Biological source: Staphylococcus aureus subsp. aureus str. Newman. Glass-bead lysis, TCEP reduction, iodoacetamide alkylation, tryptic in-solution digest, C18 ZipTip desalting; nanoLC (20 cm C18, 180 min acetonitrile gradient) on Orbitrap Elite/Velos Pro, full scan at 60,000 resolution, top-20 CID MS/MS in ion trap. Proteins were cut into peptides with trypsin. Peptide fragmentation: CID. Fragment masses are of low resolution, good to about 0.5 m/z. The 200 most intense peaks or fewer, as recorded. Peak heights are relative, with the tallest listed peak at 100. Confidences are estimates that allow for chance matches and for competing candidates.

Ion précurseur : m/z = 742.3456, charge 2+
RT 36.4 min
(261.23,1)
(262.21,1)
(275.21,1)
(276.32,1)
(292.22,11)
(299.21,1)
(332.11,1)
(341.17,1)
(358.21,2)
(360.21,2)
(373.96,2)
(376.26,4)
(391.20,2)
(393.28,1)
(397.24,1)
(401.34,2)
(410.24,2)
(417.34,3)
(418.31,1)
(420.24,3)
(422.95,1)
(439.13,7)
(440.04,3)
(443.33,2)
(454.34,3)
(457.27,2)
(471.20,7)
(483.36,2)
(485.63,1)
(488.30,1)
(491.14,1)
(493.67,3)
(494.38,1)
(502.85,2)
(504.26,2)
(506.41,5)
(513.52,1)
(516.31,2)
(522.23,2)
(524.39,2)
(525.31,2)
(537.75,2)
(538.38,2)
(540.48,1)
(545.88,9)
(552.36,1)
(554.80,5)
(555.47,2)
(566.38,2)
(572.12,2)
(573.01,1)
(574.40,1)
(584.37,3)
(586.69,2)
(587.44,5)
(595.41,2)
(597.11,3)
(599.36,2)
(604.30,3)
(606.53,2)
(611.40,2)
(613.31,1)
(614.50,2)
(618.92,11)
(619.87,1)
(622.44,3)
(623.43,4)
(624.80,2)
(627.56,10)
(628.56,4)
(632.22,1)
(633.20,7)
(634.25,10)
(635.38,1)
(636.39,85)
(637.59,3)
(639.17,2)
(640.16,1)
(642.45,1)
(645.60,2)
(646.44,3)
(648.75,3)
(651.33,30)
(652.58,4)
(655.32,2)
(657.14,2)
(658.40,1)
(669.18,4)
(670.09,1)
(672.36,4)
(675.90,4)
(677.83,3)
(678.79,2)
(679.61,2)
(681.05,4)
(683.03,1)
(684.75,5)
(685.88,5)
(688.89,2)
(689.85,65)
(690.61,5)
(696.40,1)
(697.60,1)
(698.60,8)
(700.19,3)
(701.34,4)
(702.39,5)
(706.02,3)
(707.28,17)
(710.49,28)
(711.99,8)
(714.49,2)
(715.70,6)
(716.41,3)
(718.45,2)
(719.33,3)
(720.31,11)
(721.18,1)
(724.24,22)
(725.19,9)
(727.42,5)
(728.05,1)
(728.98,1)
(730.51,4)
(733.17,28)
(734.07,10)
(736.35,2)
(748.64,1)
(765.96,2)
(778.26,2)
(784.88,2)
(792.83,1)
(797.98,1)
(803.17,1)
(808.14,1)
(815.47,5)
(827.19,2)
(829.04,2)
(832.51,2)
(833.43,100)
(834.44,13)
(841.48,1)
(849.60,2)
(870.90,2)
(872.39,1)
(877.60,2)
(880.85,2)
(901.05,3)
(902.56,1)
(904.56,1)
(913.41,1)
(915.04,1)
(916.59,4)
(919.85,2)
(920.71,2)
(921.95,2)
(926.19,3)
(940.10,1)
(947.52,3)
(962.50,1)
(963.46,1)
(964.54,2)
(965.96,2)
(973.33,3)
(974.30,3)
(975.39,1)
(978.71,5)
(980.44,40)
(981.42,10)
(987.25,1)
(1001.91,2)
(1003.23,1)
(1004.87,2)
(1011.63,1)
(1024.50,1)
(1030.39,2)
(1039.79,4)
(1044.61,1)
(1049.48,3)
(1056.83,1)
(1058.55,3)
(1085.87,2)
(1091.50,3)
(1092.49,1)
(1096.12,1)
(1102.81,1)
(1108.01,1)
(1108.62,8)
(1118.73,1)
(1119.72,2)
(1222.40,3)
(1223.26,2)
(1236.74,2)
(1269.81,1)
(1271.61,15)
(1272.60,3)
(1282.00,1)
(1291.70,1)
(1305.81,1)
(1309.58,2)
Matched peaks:
y3 +ESR 391.20
y4 +D 506.41
y7 +PTE 833.43
y8 +M[+15.9949] 980.44
y9 +Q 1108.62
y10 +Y 1271.61
y10++ 636.39
b3 +LVY 376.26
b5 +QM[+15.9949] 651.33
b7 +PT 849.60
y6-NH3 719.33
y7-H2O 815.47
y9-NH3 1091.50
y9-H2O++ 545.88
y10-H2O++ 627.56
b3-H2O 358.21
b5-NH3 634.25
b6-H2O 730.51
b7-NH3 832.51
a5 623.43
precursor-H2O++ 733.17
y7 M+1 834.44
y8 M+1 981.42
y9-NH3 M+1 1092.49
y10 M+1 1272.60
Candidates:
1. LVYQM[+15.9949]PTEDESR [90%]
Precursor error: +7.1 ppm; Intensity explained: 41%; Bond coverage: 7 of 11; Protein match: Nicotinate phosphoribosyltransferase (nadC, A0A0H3K9A0); Protein positions: 424-435; Residues whose order the peaks leave open: L1-V2, P6-T7, E10-R12